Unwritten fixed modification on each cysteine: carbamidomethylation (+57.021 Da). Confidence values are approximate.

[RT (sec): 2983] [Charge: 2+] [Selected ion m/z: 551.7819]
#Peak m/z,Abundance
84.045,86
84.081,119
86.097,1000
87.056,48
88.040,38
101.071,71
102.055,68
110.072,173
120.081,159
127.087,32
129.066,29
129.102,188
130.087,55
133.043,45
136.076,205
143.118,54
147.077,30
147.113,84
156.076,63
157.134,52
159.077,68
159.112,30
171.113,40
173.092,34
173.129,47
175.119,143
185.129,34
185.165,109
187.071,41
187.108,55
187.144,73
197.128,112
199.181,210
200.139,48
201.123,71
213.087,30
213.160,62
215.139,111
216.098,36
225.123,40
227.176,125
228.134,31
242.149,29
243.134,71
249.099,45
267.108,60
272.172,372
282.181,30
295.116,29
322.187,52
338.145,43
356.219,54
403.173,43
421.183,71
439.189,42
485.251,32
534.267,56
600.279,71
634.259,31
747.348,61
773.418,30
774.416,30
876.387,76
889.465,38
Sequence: LLEICSDPR
Reliability: 98%
PTMs: only the fixed ones
Molecular formula: C46H79N13O16S
Calculated monoisotopic mass: 1101.5488 Da
Mass error: +0.4 ppm
Bond coverage: 5 of 8
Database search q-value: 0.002
Specificity: one end was not made by the enzyme
Order taken from the database: C5-D7
Ion assignments: 175.119 (y(1)) | 272.172 (y(2)) | 634.259 (y(5)) | 747.348 (y(6)) | 876.387 (y(7)) | 227.176 (b(2)) | 356.219 (b(3)) | 199.181 (a(2)) | 84.045 (immonium E-18) | 86.097 (immonium L/I) | 88.040 (immonium D) | 102.055 (immonium E) | 133.043 (immonium C(cam))

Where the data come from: organism=Giardia lamblia ATCC 50803. Conditions of this sample: material: trophozoite cells; medium: TYI-S-33; strain: WB-C6; genotype: parental, metronidazole sensitive. The protease here was trypsin. Mass spectrometer Q Exactive Plus, fragmentation HCD.